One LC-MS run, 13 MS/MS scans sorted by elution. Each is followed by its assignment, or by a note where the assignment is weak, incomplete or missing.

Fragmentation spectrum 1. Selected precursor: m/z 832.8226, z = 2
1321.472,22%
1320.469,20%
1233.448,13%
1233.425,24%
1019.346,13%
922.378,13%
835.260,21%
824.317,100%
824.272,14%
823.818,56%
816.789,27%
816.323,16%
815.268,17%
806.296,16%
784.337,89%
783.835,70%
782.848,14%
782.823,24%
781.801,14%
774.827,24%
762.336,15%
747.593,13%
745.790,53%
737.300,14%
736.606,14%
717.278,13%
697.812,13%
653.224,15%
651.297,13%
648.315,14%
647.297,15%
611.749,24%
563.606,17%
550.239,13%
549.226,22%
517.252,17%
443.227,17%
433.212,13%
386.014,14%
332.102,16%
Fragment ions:
y5	549.226
y7	737.300
y11	1233.448
y12	1320.469
y13^2+	717.278
y14^2+	745.790
b7	647.297
y12-H3PO4^2+	611.749
parent-H3PO4^2+	783.835
parent-H2O^2+	823.818
parent-NH3^2+	824.317
parent-H3PO4^2+ iso1	784.337
y12 iso1	1321.472
Suggested sequence: SSGISSQNS[Phospho]STSDGDR
Posterior probability: 80%

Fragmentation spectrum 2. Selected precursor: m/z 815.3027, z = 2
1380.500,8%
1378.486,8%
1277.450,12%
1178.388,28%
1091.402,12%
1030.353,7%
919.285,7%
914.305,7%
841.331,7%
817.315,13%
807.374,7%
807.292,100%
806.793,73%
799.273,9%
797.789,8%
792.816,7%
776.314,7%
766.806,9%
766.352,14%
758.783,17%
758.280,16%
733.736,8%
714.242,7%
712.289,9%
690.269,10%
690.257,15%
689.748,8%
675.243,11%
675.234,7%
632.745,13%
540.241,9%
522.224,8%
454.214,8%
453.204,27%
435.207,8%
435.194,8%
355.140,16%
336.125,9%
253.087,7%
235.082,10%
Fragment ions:
y6	914.305
y9^2+	632.745
y10^2+	690.257
b11-NH3^2+	733.736
parent-NH3^2+	806.793
parent-NH3^2+ iso1	807.292
Suggested sequence: YSDVHNC[Carbamidomethyl]SY[Phospho]NYK
Posterior probability: 45%
Alternatives: YSDVHNC[Carbamidomethyl]SYNY[Phospho]K, probability 30%; YSDVHNC[Carbamidomethyl]S[Phospho]YNYK, probability 15%
Localization is not certain.

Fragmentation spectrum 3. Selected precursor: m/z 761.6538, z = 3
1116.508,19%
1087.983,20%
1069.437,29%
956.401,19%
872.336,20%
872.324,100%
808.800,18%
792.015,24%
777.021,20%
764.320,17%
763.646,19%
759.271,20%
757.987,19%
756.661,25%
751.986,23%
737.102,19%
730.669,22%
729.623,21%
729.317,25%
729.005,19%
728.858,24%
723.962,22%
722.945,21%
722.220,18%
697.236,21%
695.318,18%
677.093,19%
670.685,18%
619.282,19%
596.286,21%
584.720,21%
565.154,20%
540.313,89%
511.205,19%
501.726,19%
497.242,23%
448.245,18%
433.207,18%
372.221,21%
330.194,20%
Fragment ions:
y3	372.221
y5	540.313
b6	695.318
b9^2+	584.720
b15^2+	872.324
Suggested sequence: RQGSEHTY[Phospho]ESC[Carbamidomethyl]GDGVPAPQK
Posterior probability: 55%

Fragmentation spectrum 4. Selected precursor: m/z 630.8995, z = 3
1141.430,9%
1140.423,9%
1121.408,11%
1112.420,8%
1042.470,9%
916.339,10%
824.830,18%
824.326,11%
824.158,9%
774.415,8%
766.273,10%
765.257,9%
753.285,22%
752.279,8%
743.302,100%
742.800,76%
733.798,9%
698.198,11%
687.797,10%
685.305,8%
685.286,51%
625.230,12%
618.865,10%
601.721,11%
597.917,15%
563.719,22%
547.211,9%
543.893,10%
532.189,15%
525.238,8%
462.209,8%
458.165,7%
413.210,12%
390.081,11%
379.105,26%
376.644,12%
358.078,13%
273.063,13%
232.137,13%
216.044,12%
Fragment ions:
y2	232.137
y4	532.189
y6	752.279
y6^2+	376.644
y7^2+	458.165
y10^2+	563.719
y12^2+	685.286
y13^2+	742.800
y14^2+	824.326
b5	765.257
y13-H2O^2+	733.798
b9-H2O	1121.408
a1	216.044
a2	379.105
parent-NH3^3+	625.230
int(GY[Phospho]G)	358.078
y13^2+ iso1	743.302
y14^2+ iso1	824.830
Suggested sequence: Y[Phospho]YDSRPGGYGYGY[Phospho]GR
Posterior probability: 70%
Alternatives: YY[Phospho]DSRPGGYGYGY[Phospho]GR, probability 25%; Y[Phospho]YDSRPGGYGY[Phospho]GYGR, probability 5%
Localization is not certain.

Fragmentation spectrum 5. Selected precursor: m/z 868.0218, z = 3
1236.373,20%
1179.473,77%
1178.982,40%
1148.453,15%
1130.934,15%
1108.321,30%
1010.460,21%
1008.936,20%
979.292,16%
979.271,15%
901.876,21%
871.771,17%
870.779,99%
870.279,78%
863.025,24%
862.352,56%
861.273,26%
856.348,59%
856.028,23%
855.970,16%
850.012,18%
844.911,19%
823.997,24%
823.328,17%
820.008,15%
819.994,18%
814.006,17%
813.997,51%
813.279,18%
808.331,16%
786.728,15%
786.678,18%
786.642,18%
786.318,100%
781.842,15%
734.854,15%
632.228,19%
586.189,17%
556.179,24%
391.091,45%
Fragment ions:
y18^2+	1008.936
y20^2+	1178.982
y20^3+	786.318
y21^3+	819.994
b5	586.189
parent-NH3^3+	862.352
Suggested sequence: GSTPY[Phospho]SQDSAY[Phospho]SSSTTSTSFKPR
Posterior probability: 10%
Alternatives: GSTPY[Phospho]SQDSAYSSSTTSTS[Phospho]FKPR, probability 10%; GSTPY[Phospho]SQDSAYSSSTTS[Phospho]TSFKPR, probability 10%
Localization is not certain.

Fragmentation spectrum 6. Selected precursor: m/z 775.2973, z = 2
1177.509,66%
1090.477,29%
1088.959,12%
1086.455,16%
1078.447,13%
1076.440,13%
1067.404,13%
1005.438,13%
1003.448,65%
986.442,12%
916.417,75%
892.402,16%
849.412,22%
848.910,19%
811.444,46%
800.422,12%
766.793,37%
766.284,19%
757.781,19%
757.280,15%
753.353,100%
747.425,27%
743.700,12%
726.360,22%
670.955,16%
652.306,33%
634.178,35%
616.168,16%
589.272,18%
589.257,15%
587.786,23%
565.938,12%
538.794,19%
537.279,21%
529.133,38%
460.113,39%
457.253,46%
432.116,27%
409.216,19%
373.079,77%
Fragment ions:
y3	409.216
y4	537.279
y5	652.306
y6	753.353
y7	916.417
y8	1003.448
y9	1090.477
y10	1177.509
y10^2+	589.257
b2	373.079
b3	460.113
b5	634.178
b4-H2O	529.133
b5-H2O	616.168
a3	432.116
parent-H2O^2+	766.284
parent-NH3^2+	766.793
Suggested sequence: Y[Phospho]ESSSYTDQFSR
Posterior probability: 99%
Mods: phosphorylation on Y1 | Elemental formula: C63H89N16O28P | Residues whose order the peaks leave open: Y1-E2, F10-R12

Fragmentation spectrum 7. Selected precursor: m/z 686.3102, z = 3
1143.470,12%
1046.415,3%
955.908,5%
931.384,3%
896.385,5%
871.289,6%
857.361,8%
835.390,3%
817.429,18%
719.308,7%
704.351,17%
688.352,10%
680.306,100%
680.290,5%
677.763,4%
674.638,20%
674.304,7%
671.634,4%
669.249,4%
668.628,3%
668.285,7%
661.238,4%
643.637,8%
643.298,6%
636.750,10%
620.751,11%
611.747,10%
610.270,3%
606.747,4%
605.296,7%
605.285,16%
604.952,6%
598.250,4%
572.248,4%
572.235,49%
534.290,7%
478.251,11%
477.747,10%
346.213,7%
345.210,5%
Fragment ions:
y3	345.210
y6	704.351
y7	817.429
y8^2+	477.747
y9^2+	534.290
y15^3+	604.952
y16^3+	643.298
b10^2+	620.751
b16^2+	955.908
b7-H2O	871.289
b10-H2O^2+	611.747
b11-H2O^2+	668.285
b12-NH3^2+	719.308
b15-H2O^2+	896.385
parent-H2O^3+	680.306
y8^2+ iso1	478.251
y16^3+ iso1	643.637
Suggested sequence: EDGSKY[Phospho]ETIHLTEEPTK
Posterior probability: 80%
Alternatives: EDGS[Phospho]KYETIHLTEEPTK, probability 5%
Localization is not certain.

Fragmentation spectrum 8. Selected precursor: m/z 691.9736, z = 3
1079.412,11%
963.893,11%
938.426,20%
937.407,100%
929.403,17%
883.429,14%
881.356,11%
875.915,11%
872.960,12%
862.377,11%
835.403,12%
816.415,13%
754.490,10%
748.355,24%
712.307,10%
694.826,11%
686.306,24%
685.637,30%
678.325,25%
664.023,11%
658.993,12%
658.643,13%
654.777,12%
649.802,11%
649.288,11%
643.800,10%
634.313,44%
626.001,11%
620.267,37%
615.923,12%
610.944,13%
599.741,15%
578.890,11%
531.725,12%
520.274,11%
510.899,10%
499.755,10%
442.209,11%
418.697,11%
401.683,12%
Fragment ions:
y5	520.274
y6	634.313
y7	748.355
y8	835.403
y16^2+	937.407
b8	883.429
b8^2+	442.209
b10^2+	620.267
b11-H2O^2+	654.777
parent-NH3^3+	686.306
Suggested sequence: SLDVEHTTLY[Phospho]SNNSTANK
Posterior probability: 85%
Mods: phosphorylation on Y10 | Elemental formula: C83H133N24O36P | Residues whose order the peaks leave open: S1-L2, D3-T8, L9-Y10, S14-K18

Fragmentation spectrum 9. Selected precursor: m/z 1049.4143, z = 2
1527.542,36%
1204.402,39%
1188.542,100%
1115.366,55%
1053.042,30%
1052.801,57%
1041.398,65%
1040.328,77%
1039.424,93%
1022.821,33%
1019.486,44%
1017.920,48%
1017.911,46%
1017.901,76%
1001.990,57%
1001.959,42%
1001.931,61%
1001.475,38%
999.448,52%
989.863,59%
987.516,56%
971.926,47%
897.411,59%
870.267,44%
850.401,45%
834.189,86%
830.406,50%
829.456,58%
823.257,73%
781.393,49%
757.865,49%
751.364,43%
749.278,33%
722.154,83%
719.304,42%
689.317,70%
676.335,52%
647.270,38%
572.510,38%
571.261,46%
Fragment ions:
y4	571.261
y6	781.393
y9	1188.542
b13	1527.542
Suggested sequence: AMMS[Phospho]QSGHEYDPINYM[Oxidation]K
Posterior probability: 30%
Alternatives: AMMSQS[Phospho]GHEYDPINYM[Oxidation]K, probability 30%
Localization is not certain.

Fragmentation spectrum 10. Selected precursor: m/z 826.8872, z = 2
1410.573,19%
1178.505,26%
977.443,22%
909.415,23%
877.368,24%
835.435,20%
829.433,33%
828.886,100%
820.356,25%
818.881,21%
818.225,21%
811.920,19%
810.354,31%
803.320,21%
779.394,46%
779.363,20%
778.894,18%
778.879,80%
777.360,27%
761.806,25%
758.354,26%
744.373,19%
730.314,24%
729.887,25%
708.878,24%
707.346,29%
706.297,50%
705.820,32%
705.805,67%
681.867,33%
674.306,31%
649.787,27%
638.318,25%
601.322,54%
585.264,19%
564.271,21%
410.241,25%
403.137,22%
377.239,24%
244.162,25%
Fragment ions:
y2	244.162
y6	601.322
y8	829.433
y14^2+	758.354
b11-H2O	1178.505
Suggested sequence: HGLT[Phospho]YATIDGSVNPK
Posterior probability: 55%
Alternatives: HGLTY[Phospho]ATIDGSVNPK, probability 25%; HGLTYAT[Phospho]IDGSVNPK, probability 5%
Localization is not certain.

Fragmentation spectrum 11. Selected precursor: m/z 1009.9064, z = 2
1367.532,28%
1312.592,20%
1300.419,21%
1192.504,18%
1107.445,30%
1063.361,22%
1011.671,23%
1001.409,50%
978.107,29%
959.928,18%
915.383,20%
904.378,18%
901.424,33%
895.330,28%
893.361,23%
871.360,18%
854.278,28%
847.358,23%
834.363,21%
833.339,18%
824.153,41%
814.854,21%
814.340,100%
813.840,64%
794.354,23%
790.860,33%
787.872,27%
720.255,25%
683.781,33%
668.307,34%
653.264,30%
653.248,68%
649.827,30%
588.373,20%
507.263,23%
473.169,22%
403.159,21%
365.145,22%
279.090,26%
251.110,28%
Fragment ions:
y5	720.255
y6	833.339
y7	904.378
y11^2+	683.781
y13^2+	813.840
b5	653.264
b4-NH3	473.169
a3	365.145
parent-NH3^2+	1001.409
y13^2+ iso1	814.340
Suggested sequence: DYNPYPYSDAINTY[Phospho]DK
Posterior probability: 90%
Mods: phosphorylation on Y14 | Elemental formula: C88H120N19O34P | Residues whose order the peaks leave open: D1-N3, P4-Y5, P6-D9, N12-K16

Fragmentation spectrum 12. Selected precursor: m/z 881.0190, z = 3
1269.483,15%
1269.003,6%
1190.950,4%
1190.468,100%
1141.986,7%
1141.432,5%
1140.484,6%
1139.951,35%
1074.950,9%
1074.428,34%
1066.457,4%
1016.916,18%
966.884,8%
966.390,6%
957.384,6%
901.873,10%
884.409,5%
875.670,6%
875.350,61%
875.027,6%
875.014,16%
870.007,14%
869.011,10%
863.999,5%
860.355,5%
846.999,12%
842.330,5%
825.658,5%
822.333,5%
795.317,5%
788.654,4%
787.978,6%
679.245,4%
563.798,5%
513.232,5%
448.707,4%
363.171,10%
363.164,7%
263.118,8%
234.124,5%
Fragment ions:
y7^2+	448.707
y8^2+	513.232
y14^2+	901.873
y15^2+	966.390
y16^2+	1016.916
y17^2+	1074.428
y18^2+	1139.951
y19^2+	1190.468
b3	363.164
y15-H2O^2+	957.384
a2	234.124
parent-H2O^3+	875.014
parent-NH3^3+	875.350
y15^2+ iso1	966.884
Suggested sequence: NFTMDTESSVY[Phospho]NFEGEDYREK
Posterior probability: 80%
Alternatives: NFTMDTESSVYNFEGEDY[Phospho]REK, probability 10%
Localization is not certain.

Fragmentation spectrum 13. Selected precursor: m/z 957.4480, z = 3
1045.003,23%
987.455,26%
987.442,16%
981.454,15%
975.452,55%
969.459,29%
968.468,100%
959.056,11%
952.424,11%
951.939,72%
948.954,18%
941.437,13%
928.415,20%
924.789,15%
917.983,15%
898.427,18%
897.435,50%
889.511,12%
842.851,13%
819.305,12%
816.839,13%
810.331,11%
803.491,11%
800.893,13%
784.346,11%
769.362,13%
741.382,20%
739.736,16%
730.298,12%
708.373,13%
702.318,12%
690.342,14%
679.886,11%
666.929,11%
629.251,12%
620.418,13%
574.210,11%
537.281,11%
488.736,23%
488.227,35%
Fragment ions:
y5	537.281
y9	975.452
y9^2+	488.227
y18^2+	951.939
y19^2+	987.455
b6	574.210
b8	784.346
b9	897.435
b10	968.468
parent-H3PO4^3+	924.789
Suggested sequence: AGSNEDPILAPSGT[Phospho]PPPTIPPDETFGGR
Posterior probability: 45%
Alternatives: AGSNEDPILAPSGTPPPT[Phospho]IPPDETFGGR, probability 10%
Localization is not certain.

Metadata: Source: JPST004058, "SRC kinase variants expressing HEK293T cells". The material is from Homo sapiens. The peptides come from proteins digested with trypsin.